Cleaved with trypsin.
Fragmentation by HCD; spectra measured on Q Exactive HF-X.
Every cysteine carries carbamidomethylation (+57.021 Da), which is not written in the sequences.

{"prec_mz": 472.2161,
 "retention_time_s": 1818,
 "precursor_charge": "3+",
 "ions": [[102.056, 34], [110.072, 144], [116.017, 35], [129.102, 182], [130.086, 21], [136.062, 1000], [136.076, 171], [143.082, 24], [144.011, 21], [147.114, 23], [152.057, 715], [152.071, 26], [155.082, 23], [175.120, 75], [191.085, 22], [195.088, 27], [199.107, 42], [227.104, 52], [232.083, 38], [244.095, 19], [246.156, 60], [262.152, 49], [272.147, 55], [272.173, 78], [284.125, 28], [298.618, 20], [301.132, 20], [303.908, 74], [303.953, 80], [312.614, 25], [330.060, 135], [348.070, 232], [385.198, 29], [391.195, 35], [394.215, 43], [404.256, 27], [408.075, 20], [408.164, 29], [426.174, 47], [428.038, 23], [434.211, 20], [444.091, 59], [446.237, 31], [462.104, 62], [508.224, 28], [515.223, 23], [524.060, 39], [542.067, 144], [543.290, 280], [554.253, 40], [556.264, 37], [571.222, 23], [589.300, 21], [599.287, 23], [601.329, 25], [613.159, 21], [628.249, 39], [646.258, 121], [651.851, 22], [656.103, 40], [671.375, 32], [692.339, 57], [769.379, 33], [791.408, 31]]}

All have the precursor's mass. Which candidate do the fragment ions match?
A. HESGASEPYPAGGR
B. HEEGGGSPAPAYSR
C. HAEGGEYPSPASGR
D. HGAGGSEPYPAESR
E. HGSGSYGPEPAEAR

E, which is HGSGSYGPEPAEAR. Number of matched b and y ions: 1 for A, 2 for B, 1 for C, 4 for D and 10 for E.

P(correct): 0.99
Peak identities: E immonium (102.056), H immonium (110.072), Y immonium (136.076), y1 (175.120), b2 (195.088), y2 (246.156), y5++ (272.147), internal GPE (284.125), y7++ (385.198), b5-H2O (408.164), b5 (426.174), y4 (446.237), y5 (543.290), b6-H2O (571.222), b7-H2O (628.249), b7 (646.258), y7 (769.379)